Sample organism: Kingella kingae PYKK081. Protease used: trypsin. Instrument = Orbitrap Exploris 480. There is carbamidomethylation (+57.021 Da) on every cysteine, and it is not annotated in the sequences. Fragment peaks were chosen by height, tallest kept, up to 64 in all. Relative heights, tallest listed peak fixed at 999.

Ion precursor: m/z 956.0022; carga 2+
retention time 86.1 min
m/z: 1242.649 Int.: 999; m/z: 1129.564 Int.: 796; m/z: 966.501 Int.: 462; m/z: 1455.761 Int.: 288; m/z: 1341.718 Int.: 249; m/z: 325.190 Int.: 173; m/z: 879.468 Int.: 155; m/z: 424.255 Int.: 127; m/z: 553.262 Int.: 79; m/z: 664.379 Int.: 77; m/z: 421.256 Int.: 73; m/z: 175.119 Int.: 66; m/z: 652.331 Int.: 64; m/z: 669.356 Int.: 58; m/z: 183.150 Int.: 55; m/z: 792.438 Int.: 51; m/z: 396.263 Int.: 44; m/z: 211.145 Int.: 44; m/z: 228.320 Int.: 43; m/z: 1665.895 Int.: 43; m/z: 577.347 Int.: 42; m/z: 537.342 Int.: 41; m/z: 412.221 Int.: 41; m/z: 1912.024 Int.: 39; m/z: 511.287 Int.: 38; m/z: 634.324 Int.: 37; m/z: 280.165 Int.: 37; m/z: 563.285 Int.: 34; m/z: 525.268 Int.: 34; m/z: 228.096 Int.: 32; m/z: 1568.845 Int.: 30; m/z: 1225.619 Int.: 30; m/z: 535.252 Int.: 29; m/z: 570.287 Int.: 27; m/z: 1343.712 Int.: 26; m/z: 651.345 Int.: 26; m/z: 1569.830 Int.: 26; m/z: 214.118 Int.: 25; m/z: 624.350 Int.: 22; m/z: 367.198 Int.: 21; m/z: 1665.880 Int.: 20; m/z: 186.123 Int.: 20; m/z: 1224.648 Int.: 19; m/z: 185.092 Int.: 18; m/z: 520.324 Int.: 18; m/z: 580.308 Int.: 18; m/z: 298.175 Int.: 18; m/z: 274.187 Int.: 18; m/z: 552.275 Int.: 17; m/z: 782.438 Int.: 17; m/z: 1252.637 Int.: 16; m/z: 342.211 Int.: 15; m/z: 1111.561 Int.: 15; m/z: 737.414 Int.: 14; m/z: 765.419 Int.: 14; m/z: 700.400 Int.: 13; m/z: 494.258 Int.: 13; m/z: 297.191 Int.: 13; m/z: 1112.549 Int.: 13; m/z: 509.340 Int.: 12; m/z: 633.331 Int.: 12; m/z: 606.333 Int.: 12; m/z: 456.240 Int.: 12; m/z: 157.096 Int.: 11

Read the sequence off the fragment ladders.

The uncharged mass of the precursor at m/z 956.0022 (2+) is 1909.990 Da.

y series, read from the C-terminus, starting from water plus a proton (19.018):
y1 175.119: +156.101 = R
y2 274.187: +99.068 = V
y3 421.256: +147.069 = F
y4 520.324: +99.068 = V
y5 577.347: +57.023 = G
y6 664.379: +87.032 = S
y7 792.438: +128.059 = Q
y8 879.468: +87.030 = S
y9 966.501: +87.033 = S
y10 1129.564: +163.063 = Y
y11 1242.649: +113.085 = L/I
y12 1341.718: +99.069 = V
y13 1455.761: +114.043 = N
y14 1568.845: +113.084 = L/I
y15 1665.895: +97.050 = P
From the final y ion to the whole peptide (MH+): 245.10 = a gap that could be M + N

The b ladder begins at 1.007 (a proton) and is read from the N-terminus:
b? 570.287: +569.280 = an unread stretch
b? 669.356: +99.069 = V
b? 782.438: +113.082 = L/I

The steps fix <gap 245.10>PLNVLYSSQSGVFVR, where a mass stands for residues that they leave open. Read L as L or I.

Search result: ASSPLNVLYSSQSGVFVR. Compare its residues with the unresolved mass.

- ASS: calculated 245.101, observed 245.10
The peptide's calculated mass is 1909.990 Da.

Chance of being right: 0.99
What each peak is:
* 1242.649 = y11
* 1129.564 = y10
* 966.501 = y9
* 1455.761 = y13
* 1341.718 = y12
* 325.190 = internal PLN
* 879.468 = y8
* 424.255 = internal PLNV
* 553.262 = b6-NH3
* 664.379 = y6
* 421.256 = y3
* 175.119 = y1
* 652.331 = b7-NH3
* 669.356 = b7
* 183.150 = internal PL-CO
* 792.438 = y7
* 211.145 = internal PL
* 1665.895 = y15
* 577.347 = y5
* 537.342 = internal PLNVL
* 412.221 = internal SPLN
* 280.165 = internal SPL-H2O
* 228.096 = b3-H2O
* 1568.845 = y14
* 1225.619 = y11-NH3
* 570.287 = b6
* 651.345 = b7-H2O
* 214.118 = internal NV
* 186.123 = internal NV-CO
* 1224.648 = y11-H2O
* 185.092 = internal SP
* 520.324 = y4
* 298.175 = internal SPL
* 274.187 = y2
* 552.275 = b6-H2O
* 782.438 = b8
* 1111.561 = y10-H2O
* 765.419 = b8-NH3
* 700.400 = internal PLNVLY
* 157.096 = internal GV